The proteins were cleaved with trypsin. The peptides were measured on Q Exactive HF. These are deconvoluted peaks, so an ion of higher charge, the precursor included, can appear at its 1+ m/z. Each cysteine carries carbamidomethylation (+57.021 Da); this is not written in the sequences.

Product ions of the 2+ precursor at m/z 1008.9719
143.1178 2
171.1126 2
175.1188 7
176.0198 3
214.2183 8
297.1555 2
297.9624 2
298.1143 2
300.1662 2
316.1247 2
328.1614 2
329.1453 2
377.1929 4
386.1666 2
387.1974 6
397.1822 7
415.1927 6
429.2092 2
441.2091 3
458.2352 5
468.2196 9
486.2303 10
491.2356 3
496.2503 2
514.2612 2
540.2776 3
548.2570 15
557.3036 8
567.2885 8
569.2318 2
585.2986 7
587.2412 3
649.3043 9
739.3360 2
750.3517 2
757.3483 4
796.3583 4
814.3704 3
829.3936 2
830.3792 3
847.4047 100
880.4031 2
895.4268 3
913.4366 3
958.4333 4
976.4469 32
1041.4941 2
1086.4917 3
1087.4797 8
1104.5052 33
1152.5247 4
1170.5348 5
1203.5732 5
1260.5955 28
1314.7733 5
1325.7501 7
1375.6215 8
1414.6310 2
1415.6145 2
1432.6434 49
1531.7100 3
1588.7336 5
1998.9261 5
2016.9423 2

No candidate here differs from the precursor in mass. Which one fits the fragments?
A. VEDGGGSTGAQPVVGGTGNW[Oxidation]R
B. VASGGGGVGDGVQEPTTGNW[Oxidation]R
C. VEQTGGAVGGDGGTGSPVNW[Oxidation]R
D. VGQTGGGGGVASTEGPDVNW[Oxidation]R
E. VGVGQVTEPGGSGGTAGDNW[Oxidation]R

Option B: VASGGGGVGDGVQEPTTGNW[Oxidation]R. Ion types: b and y; matched: 5 for A, 25 for B, 3 for C, 3 for D and 3 for E.

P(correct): 90%
Assigned peaks: 143.1178 (a2), 171.1126 (b2), 175.1188 (y1), 297.1555 (b4-H2O), 329.1453 (int(GVGD)), 377.1929 (y2), 429.2092 (b6), 458.2352 (a7), 468.2196 (b7-H2O), 486.2303 (b7), 491.2356 (y3), 548.2570 (y4), 557.3036 (a8), 567.2885 (b8-H2O), 585.2986 (b8), 649.3043 (y5), 739.3360 (b10-H2O), 750.3517 (y6), 757.3483 (b10), 796.3583 (b11-H2O), 814.3704 (b11), 829.3936 (y7-H2O), 830.3792 (y7-NH3), 847.4047 (y7), 880.4031 (y18++), 895.4268 (b12-H2O), 913.4366 (b12), 958.4333 (y8-H2O), 976.4469 (y8), 1041.4941 (b13), 1086.4917 (y9-H2O), 1087.4797 (y9-NH3), 1104.5052 (y9), 1152.5247 (b14-H2O), 1170.5348 (b14), 1203.5732 (y10), 1260.5955 (y11), 1375.6215 (y12), 1414.6310 (y13-H2O), 1415.6145 (y13-NH3), 1432.6434 (y13), 1531.7100 (y14), 1588.7336 (y15), 2016.9423 (p)